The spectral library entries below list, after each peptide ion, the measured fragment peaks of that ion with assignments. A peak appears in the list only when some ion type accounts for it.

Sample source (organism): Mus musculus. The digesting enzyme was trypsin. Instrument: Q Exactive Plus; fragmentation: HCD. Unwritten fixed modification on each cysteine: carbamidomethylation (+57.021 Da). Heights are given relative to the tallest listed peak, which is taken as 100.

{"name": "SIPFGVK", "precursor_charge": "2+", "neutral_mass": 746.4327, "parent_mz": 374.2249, "Mz": [70.066,72.081,84.081,86.097,101.108,120.081,129.102,130.086,147.113,173.128,183.113,201.123,228.170,246.181,322.189,365.712], "I": [10,20,100,35,4,4,57,15,28,2,7,7,3,22,3,9], "ion": ["imm. P","imm. V","imm. K-NH3","imm. L/I","imm. K","imm. F","y1-H2O","y1-NH3","y1","a2","b2-H2O","b2","y2-H2O","y2","y6-NH3^2","precursor-NH3^2"]}
Chance of being right: 0.90

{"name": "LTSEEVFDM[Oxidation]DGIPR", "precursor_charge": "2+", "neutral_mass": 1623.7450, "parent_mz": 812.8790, "Mz": [120.081,171.076,175.119,187.143,189.086,197.128,199.071,201.122,215.138,217.081,229.116,255.144,259.092,272.171,284.160,328.113,346.123,413.206,442.276,445.191,447.169,542.245,557.302,560.253,640.340,662.293,704.337,755.366,819.364,902.434,966.432,1001.502,1065.500,1130.545,1194.544,1259.590,1323.579,1346.619,1410.617], "I": [15,11,30,28,18,24,9,8,27,31,9,10,13,100,19,11,40,9,58,10,14,10,13,11,22,14,26,24,42,79,100,38,45,24,23,9,9,30,25], "ion": ["imm. F","internal TS-H2O","y1","a2","internal TS","b2-H2O","internal SE-H2O","internal EV-CO","b2","internal SE","internal EV","y2-NH3","internal EE","y2","b3-H2O","internal SEE-H2O","internal SEE","b4-H2O","y4","internal SEEV","internal TSEE","b5-H2O","y5","b5","y6-CH4SO","y11^2","y6","y7-CH4SO","y7","y8-CH4SO","y8","y9-CH4SO","y9","y10-CH4SO","y10","y11-CH4SO","y11","y12-CH4SO","y12"]}
Chance of being right: 0.99

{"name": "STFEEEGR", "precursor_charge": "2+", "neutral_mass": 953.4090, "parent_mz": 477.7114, "Mz": [74.061,84.045,102.055,112.087,120.081,158.092,161.092,171.076,175.119,189.086,232.140,318.146,361.182,490.225,601.257,619.266,766.334], "I": [20,22,30,8,100,10,32,8,44,29,24,9,20,54,13,61,66], "ion": ["imm. T","imm. E-H2O","imm. E","imm. R-NH3","imm. F","y1-NH3","a2","b2-H2O","y1","b2","y2","b3-H2O","y3","y4","y5-H2O","y5","y6"]}
Chance of being right: 0.99

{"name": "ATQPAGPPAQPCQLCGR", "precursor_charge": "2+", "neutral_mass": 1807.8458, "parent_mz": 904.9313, "Mz": [145.098,155.081,175.118,226.118,232.140,252.134,283.138,297.155,301.149,323.170,392.173,394.209,398.204,451.229,491.262,505.253,508.258,526.268,642.300,670.814,754.858,890.395,1018.452,1089.494,1186.538,1283.597,1340.617,1411.653,1508.716], "I": [3,26,8,15,4,5,17,8,4,7,5,7,6,8,7,4,4,3,88,21,53,100,15,5,36,54,43,14,56], "ion": ["a2","b2-H2O","y1","internal QP","y2","internal GPP","b3-H2O","internal QPA","b3","internal PAGP","y3","internal PPAQ","b4","b5-H2O","internal PPAQP","y4","b6-H2O","b6","y11^2","y12^2","y14^2","y7","y8","y9","y10","y11","y12","y13","y14"]}
Chance of being right: 0.99

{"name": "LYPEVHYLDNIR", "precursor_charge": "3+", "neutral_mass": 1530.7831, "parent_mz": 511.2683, "Mz": [110.071,136.075,175.119,249.159,288.201,326.172,402.245,463.229,465.742,515.276,628.321,630.354,793.416,930.474], "I": [28,100,27,22,8,4,7,4,10,4,8,9,20,12], "ion": ["imm. H","imm. Y","y1","a2","y2","internal PEV","y3","internal PEVH","y7^2","y8^2","y10^2","y5","y6","y7"]}
Chance of being right: 0.99

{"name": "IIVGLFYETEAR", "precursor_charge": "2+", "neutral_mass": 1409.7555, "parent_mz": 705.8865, "Mz": [102.055,120.081,129.102,136.075,143.118,157.097,171.112,175.119,199.180,227.175,246.155,270.181,355.269,383.265,476.245,605.290,768.351,915.417,1028.499,1085.521,1184.591], "I": [10,44,41,47,6,11,11,35,100,57,20,21,5,14,21,15,41,69,16,77,96], "ion": ["imm. E","imm. F","internal VG-CO","imm. Y","internal GL-CO","internal VG","internal GL","y1","a2","b2","y2","internal IVG","a4","b4","y4","y5","y6","y7","y8","y9","y10"]}
Chance of being right: 0.99